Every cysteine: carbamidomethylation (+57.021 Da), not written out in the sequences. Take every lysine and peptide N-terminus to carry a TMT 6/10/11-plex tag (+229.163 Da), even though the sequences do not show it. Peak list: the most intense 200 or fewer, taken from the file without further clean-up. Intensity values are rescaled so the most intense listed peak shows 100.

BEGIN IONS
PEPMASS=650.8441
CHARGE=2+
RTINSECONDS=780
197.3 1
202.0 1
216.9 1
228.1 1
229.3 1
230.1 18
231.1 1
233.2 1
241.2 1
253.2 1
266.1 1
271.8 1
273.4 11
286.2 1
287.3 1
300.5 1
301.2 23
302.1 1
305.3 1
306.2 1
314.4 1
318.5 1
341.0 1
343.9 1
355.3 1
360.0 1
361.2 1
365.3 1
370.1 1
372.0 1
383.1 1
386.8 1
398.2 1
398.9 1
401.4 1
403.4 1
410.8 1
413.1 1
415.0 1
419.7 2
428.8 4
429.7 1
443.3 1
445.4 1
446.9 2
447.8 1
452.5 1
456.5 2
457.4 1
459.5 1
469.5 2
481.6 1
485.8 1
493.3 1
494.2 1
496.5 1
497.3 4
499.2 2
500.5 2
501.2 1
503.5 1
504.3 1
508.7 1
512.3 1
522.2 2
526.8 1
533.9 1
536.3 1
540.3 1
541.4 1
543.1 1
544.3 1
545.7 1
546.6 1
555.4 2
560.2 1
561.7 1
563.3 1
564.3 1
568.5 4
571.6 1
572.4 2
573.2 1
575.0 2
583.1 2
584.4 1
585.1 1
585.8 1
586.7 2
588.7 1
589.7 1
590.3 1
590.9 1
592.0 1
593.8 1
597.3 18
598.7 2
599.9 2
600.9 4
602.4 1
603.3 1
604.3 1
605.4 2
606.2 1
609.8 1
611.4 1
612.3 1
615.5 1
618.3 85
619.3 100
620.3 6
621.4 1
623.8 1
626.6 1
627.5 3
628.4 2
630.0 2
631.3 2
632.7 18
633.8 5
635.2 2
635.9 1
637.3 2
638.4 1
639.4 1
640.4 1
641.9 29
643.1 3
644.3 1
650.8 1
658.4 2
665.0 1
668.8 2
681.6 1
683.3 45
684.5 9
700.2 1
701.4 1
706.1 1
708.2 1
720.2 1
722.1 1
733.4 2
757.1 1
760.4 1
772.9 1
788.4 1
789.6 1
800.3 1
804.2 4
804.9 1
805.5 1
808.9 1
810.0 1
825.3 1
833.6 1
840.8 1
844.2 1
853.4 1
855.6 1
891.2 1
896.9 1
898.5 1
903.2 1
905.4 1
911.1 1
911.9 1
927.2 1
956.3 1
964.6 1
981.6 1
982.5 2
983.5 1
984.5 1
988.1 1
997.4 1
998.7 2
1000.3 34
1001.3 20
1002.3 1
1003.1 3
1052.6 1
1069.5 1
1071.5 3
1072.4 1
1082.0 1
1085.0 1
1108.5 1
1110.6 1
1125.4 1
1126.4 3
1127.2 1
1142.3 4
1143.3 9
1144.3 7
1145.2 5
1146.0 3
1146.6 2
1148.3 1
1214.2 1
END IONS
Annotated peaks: 618.3 is y7, 733.4 is y8, 804.2 is y9, 1000.3 is y11, 301.2 is b1, 497.3 is b3, 568.5 is b4, 683.3 is b5, 998.7 is b9, 1126.4 is b11, 273.4 is a1, 469.5 is a3, 641.9 is precursor-H2O^2+, 1001.3 is y11 M+1, 1127.2 is b11 M+1
Peptide: APVADGNGSAGR [firm, 99%]
Theoretical neutral mass: 1299.6734 Da
Precursor mass error: +0.2 ppm
Explained intensity: 43%
Protein's organism: Mus musculus
Order taken from the database: P2-V3, G6-S9, A10-G11

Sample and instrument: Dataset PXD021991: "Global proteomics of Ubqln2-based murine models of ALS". Species listed for the study: Homo sapiens and Mus musculus. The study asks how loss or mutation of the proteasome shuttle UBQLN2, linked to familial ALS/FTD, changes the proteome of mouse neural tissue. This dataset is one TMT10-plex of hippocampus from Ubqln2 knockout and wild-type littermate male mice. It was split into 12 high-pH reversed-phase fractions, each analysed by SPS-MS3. Sample details: material: hippocampus; tmt channels: Ubqln2 knockout and wild type littermates mixed; method: TMT10-plex SPS-MS3, Orbitrap Fusion; fraction: 9. The enzyme used for digestion was trypsin. Fragment ions were generated by CID. Low-resolution MS/MS; allow 0.5 m/z on fragment masses.